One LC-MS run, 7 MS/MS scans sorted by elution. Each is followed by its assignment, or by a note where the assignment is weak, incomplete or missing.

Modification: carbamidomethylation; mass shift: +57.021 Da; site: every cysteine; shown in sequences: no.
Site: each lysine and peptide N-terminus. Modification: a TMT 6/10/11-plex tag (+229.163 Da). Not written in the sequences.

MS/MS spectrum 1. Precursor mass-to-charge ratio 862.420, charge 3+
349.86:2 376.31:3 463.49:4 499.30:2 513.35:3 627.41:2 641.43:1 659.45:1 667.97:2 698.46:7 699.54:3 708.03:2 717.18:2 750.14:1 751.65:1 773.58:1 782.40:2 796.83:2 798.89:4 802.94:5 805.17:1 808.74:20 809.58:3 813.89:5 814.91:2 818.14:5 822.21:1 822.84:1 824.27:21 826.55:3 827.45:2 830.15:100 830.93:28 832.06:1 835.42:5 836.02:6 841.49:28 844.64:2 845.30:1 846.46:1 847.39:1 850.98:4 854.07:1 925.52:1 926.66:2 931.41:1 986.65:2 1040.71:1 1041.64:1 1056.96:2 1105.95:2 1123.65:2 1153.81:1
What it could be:
1) SLS[+79.9663]QGSTNSNM[+15.9949]LDVQGGAHK | tentative
2) S[+79.9663]LSQGSTNSNM[+15.9949]LDVQGGAHK | tentative
From protein: Rap guanine nucleotide exchange factor 6 (RAPGEF6, Q8TEU7)
Peak assignments under the best match:
| m/z | ion |
|---|---|
| 376.31 | y1 |
| 513.35 | y2 |
| 698.46 | y5 |
| 826.55 | y6 |
| 463.49 | y7++ |
| 808.74 | y13++ |
| 782.40 | b5 |
| 499.30 | b3-H3PO4 |
| 627.41 | b4-H3PO4 |
| 667.97 | b11-H3PO4++ |
| 841.49 | a6 |
| 830.15 | precursor-H3PO4+++ |
| 699.54 | y5 13C |

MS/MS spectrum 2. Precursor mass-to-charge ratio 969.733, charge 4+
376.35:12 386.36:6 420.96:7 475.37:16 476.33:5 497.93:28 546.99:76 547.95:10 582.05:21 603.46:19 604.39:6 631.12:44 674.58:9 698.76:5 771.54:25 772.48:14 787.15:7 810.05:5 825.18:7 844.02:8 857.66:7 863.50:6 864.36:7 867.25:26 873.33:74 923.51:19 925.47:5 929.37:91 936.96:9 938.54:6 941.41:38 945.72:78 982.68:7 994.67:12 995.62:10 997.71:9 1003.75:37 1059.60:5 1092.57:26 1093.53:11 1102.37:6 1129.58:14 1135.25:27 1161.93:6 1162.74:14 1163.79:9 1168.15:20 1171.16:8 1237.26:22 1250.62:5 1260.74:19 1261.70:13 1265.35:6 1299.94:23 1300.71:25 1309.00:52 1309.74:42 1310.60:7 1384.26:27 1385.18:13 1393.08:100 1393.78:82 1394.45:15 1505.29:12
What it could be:
1) SRPEAVSHPLNTVTEDMYTNGSPAPGS[+79.9663]PAQVK | confident
Mods: phosphorylation on S27 | Calculated monoisotopic mass: 3874.8967 Da | From protein: 55 kDa erythrocyte membrane protein (MPP1, Q00013)
Peak assignments:
| m/z | ion |
|---|---|
| 376.35 | y1 |
| 475.37 | y2 |
| 603.46 | y3 |
| 674.58 | y4 |
| 771.54 | y5 |
| 1092.57 | y8 |
| 546.99 | y8++ |
| 1260.74 | y10 |
| 631.12 | y10++ |
| 1265.35 | b21++ |
| 844.02 | b21+++ |
| 1309.00 | b22++ |
| 1393.08 | b24++ |
| 420.96 | y6-H3PO4++ |
| 994.67 | y8-H3PO4 |
| 497.93 | y8-H3PO4++ |
| 582.05 | y10-H3PO4++ |
| 1299.94 | b22-H2O++ |
| 1162.74 | y10-H3PO4 or a9 |
| 945.72 | precursor-H3PO4++++ |
| 476.33 | y2 13C |
| 604.39 | y3 13C |
| 772.48 | y5 13C |
| 1261.70 | y10 13C |

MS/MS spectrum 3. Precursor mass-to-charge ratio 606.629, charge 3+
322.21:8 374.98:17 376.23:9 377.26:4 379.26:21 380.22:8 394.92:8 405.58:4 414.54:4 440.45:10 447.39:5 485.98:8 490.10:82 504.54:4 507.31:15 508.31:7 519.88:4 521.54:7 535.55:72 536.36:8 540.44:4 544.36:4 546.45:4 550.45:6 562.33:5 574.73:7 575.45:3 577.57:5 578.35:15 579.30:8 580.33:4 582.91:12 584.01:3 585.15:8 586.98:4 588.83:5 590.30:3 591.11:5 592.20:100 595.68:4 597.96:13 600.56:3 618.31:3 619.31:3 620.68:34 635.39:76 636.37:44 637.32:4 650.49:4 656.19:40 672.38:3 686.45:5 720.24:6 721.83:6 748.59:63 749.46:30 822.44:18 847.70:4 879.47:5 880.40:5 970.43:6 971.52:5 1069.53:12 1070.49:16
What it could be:
1) FSADCCVLGAQGFR via the M+1 peak | confident
Mods: only the fixed ones | Calculated monoisotopic mass: 1815.8599 Da | From protein: E3 ubiquitin-protein ligase TRIM41 (TRIM41, Q8WV44)
Peak assignments:
| m/z | ion |
|---|---|
| 322.21 | y2 |
| 379.26 | y3 |
| 507.31 | y4 |
| 578.35 | y5 |
| 635.39 | y6 |
| 374.98 | y7++ |
| 650.49 | b4 |
| 970.43 | b6 |
| 485.98 | b6++ |
| 1069.53 | b7 |
| 535.55 | b7++ |
| 592.20 | b8++ |
| 620.68 | b9++ |
| 656.19 | b10++ |
| 618.31 | y6-NH3 |
| 582.91 | b8-H2O++ |
| 748.59 | b12++ or y7 |
| 380.22 | y3 13C |
| 508.31 | y4 13C |
| 971.52 | b6 13C |

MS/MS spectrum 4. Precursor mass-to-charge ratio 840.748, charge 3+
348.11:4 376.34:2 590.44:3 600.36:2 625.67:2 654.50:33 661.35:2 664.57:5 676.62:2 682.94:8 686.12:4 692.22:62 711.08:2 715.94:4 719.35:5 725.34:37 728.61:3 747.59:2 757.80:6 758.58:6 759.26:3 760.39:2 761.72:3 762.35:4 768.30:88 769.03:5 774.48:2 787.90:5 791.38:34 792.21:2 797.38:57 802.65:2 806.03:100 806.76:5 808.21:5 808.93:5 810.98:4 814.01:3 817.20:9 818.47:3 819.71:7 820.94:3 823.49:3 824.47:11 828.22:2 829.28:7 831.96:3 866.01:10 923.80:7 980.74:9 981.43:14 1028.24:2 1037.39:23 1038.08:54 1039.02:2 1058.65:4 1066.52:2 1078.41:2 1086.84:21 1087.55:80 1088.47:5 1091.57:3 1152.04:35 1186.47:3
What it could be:
1) SKHEEEEWTDDDLVESL via the M+1 peak | tentative
Peak assignments:
| m/z | ion |
|---|---|
| 348.11 | y3 |
| 980.74 | b12++ |
| 1037.39 | b13++ |
| 1086.84 | b14++ |

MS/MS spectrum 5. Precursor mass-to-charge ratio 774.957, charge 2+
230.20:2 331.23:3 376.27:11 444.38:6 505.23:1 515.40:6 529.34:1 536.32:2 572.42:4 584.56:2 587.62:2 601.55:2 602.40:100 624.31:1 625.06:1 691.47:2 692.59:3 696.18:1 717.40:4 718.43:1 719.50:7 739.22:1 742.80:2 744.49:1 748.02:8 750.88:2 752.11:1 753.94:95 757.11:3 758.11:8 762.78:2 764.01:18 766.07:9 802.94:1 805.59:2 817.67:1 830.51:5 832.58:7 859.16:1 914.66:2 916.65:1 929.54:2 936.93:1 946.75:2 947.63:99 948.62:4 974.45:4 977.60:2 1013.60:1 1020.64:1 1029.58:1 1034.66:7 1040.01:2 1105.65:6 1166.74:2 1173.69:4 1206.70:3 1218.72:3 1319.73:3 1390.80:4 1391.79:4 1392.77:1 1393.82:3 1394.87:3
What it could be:
1) TIAGFLDPEK | confident
Mods: only the fixed ones | Calculated monoisotopic mass: 1547.8965 Da | From protein: RNA polymerase II subunit A C-terminal domain phosphatase (CTDP1, Q9Y5B0)
Peak assignments:
| m/z | ion |
|---|---|
| 376.27 | y1 |
| 602.40 | y3 |
| 717.40 | y4 |
| 830.51 | y5 |
| 977.60 | y6 |
| 1034.66 | y7 |
| 1105.65 | y8 |
| 1218.72 | y9 |
| 331.23 | b1 |
| 444.38 | b2 |
| 515.40 | b3 |
| 572.42 | b4 |
| 719.50 | b5 |
| 832.58 | b6 |
| 947.63 | b7 |
| 1173.69 | b9 |
| 691.47 | a5 |
| 766.07 | precursor-H2O++ |
| 718.43 | y4 13C |
| 948.62 | b7 13C |

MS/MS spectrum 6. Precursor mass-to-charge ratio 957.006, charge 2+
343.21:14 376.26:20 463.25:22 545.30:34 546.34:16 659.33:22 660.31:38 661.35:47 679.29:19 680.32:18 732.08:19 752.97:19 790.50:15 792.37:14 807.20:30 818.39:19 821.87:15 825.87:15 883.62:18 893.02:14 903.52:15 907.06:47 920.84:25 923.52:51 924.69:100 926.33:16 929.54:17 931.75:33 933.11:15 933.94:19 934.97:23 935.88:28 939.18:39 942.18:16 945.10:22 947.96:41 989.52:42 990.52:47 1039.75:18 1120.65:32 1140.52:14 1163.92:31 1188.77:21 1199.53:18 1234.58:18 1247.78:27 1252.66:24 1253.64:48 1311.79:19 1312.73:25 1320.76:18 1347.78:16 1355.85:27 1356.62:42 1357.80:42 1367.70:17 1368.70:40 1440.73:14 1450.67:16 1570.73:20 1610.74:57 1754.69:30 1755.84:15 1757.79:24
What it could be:
1) ISDDITDMISESK via the M+1 peak | confident
Mods: only the fixed ones | Calculated monoisotopic mass: 1910.9913 Da | From protein: 5'-3' DNA helicase ZGRF1 (ZGRF1, Q86YA3)
Peak assignments:
| m/z | ion |
|---|---|
| 376.26 | y1 |
| 463.25 | y2 |
| 679.29 | y4 |
| 792.37 | y5 |
| 923.52 | y6 |
| 1252.66 | y9 |
| 1367.70 | y10 |
| 343.21 | b1 |
| 545.30 | b3 |
| 660.31 | b4 |
| 989.52 | b7 |
| 1120.65 | b8 |
| 1320.76 | b10 |
| 661.35 | y4-H2O |
| 1234.58 | y9-H2O |
| 546.34 | b3 13C |

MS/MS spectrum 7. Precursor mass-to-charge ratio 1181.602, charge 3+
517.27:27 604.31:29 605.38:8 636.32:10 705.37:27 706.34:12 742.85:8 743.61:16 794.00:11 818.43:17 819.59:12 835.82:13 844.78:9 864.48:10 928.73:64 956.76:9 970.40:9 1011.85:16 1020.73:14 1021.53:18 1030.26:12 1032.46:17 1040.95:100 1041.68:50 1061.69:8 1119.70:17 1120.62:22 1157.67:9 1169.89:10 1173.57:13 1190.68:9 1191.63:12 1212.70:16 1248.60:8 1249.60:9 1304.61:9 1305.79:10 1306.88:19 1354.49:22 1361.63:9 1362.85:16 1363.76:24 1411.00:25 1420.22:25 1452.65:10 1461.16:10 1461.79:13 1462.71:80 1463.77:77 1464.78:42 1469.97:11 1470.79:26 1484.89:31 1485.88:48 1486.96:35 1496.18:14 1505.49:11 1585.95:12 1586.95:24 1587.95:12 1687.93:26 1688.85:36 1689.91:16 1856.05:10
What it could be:
1) FGAMGGGGPSAAGGGTPQPTATPTLN[+0.9840]QLLTSPSSAR | doubtful
2) FGAMGGGGPSAAGGGTPQPTATPTLNQLLTSPSSAR via the M+1 peak | doubtful
3) FGAMGGGGPSAAGGGTPQPTATPTLNQ[+0.9840]LLTSPSSAR | doubtful
Peak assignments under the best match:
| m/z | ion |
|---|---|
| 517.27 | y5 |
| 604.31 | y6 |
| 705.37 | y7 |
| 818.43 | y8 |
| 1485.88 | y14 |
| 743.61 | y14++ |
| 1586.95 | y15 |
| 794.00 | y15++ |
| 1856.05 | y18 |
| 928.73 | y18++ |
| 1040.95 | y20++ |
| 1212.70 | y25++ |
| 1248.60 | y26++ |
| 636.32 | b4 |
| 864.48 | b8 |
| 1190.68 | b12 |
| 1304.61 | b14 |
| 1361.63 | b15 |
| 1462.71 | b16 |
| 1687.93 | b18 |
| 844.78 | b18++ |
| 1306.88 | b27++ |
| 1157.67 | y11-NH3 |
| 1020.73 | b22-H2O++ |
| 1411.00 | b29-H2O++ |
| 1119.70 | b24-H2O++ or b11 |
| 605.38 | y6 13C |
| 706.34 | y7 13C |
| 1463.77 | b16 13C |
| 1486.96 | y14 13C |
| 1587.95 | y15 13C |

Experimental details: Organism of origin: Homo sapiens. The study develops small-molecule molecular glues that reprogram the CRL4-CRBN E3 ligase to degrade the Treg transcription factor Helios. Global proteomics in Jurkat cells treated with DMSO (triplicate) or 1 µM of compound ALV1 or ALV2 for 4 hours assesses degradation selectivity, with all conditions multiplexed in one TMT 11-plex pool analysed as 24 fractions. Experimental condition: run type: fraction series; strain: Jurkat; material: cells; health: T-cell acute lymphoblastic leukemia cell line; time: 4 hours; tmt channels: vehicle (DMSO) x3, ALV1 1 µM, ALV2 1 µM; fraction: 9. The protease here was trypsin. MS instrument: Orbitrap Fusion Lumos | fragmentation: CID. Fragments were measured at unit resolution, so match them within 0.5 m/z.